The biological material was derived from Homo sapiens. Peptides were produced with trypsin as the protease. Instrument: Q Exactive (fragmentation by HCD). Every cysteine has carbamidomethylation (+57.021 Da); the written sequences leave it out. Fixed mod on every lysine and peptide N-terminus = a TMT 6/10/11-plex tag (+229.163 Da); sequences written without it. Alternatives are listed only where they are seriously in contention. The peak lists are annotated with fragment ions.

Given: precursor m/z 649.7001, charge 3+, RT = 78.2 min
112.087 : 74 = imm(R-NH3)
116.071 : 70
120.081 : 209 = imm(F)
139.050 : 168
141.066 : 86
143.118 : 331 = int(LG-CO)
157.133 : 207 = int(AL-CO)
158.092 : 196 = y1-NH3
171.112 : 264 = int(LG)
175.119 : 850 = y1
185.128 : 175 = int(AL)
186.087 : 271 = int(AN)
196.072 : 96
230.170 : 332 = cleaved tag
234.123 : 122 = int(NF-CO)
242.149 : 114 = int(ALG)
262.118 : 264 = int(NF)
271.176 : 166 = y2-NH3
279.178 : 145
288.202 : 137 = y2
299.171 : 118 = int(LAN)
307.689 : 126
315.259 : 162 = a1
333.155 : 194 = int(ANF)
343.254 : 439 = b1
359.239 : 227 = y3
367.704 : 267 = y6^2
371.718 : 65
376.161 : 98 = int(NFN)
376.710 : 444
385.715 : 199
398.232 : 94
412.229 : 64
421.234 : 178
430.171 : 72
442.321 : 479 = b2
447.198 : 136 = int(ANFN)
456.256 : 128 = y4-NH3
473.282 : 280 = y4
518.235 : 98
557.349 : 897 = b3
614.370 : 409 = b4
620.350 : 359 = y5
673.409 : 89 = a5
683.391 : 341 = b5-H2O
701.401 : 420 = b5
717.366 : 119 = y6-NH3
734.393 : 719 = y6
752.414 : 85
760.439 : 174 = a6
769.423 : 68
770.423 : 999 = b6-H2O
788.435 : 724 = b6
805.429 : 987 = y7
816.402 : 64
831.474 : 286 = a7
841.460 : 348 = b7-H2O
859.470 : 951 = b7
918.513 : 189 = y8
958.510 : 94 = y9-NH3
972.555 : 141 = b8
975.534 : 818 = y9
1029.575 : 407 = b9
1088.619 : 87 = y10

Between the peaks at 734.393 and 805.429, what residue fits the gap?
They sit 71.036 apart, and that matches alanine (A) (residue mass 71.037).

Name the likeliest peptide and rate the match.
1) LVDGSSALGLANFNAIR	firm

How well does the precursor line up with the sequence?
A theoretical m/z of 649.7002 puts the error at -0.2 ppm.

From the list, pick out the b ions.
b1, b2, b3, b4, b5, b6, b7, b8 and b9.

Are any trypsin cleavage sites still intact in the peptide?
No.

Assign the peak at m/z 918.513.
m/z 918.513 is due to y8, that is, the last 8 residues (LANFNAIR), charge 1+.